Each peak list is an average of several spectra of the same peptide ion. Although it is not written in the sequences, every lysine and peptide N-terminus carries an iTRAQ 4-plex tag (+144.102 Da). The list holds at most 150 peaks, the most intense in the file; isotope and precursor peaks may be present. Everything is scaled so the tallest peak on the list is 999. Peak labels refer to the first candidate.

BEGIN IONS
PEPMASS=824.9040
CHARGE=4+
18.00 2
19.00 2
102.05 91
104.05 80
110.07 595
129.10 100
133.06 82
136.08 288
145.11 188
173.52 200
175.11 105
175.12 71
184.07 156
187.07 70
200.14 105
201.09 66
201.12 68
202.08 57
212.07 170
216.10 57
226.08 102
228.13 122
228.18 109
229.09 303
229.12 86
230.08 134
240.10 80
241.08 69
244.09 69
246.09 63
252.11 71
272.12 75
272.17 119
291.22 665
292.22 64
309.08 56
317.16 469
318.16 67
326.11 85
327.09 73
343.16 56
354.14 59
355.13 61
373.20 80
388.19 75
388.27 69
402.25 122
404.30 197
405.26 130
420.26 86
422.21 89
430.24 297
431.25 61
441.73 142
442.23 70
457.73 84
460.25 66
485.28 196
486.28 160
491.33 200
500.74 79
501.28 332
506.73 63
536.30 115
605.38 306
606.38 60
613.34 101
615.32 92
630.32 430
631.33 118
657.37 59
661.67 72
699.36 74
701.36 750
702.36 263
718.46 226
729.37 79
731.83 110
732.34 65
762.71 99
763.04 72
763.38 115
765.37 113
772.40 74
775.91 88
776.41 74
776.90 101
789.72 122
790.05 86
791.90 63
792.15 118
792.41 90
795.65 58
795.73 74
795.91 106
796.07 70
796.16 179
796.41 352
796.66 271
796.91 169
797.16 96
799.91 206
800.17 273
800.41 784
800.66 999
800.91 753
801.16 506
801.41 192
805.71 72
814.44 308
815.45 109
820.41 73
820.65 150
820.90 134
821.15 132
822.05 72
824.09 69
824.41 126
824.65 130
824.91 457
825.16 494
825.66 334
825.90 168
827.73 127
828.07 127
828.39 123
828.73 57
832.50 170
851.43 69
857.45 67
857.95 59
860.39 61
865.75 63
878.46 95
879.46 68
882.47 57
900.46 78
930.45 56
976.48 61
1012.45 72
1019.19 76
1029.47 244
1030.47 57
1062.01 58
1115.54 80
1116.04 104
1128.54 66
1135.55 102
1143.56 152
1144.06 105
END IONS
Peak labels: 291.22 y1; 404.30 y2; 491.33 y3; 605.38 y4; 718.46 y5; 832.50 y6; 485.28 y7^2; 317.16 b2; 430.24 b3; 501.28 b4; 630.32 b5; 701.36 b6; 814.44 b7; 857.45 b14^2; 860.39 b21^3; 1143.56 y18-H3PO4^2; 1115.54 b19-H3PO4^2; 402.25 a3; 800.41 precursor-H3PO4^4; 820.41 precursor-H2O^4; 820.65 precursor-NH3^4; 824.91 precursor^4; 184.07 internal-NS-H2O; 200.14 internal-NL-CO; 201.09 internal-AE; 201.12 internal-SL; 202.08 internal-NS; 216.10 internal-NE-CO; 226.08 internal-NE-H2O; 228.13 internal-NL; 229.09 internal-NN; 229.12 internal-DI; 244.09 internal-NE; 246.09 internal-MN; 252.11 internal-HN; 272.12 internal-AEA; 102.05 Imm-E; 104.05 Imm-M; 110.07 Imm-H; 145.11 whole tag; 292.22 y1 13C; 318.16 b2 13C; 431.25 b3 13C; 606.38 y4 13C; 631.33 b5 13C; 702.36 b6 13C; 800.66 precursor-H3PO4^4 13C; 800.91 precursor-H3PO4^4 13C2; 801.16 precursor-H3PO4^4 13C3; 815.45 b7 13C; 820.90 precursor-NH3^4 13C; 821.15 precursor-NH3^4 13C2; 825.16 precursor^4 13C; 857.95 b14^2 13C; 1116.04 b19-H3PO4^2 13C; 1144.06 y18-H3PO4^2 13C
Leading candidate: GDIAEALVGNNNEKMNS[Phospho]SDHNLNSLK (55%); alternatively GDIAEALVGNNNEKMNSS[Phospho]DHNLNSLK (45%)

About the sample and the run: Material from Plasmodium falciparum was analysed. Spectra were acquired by HCD fragmentation.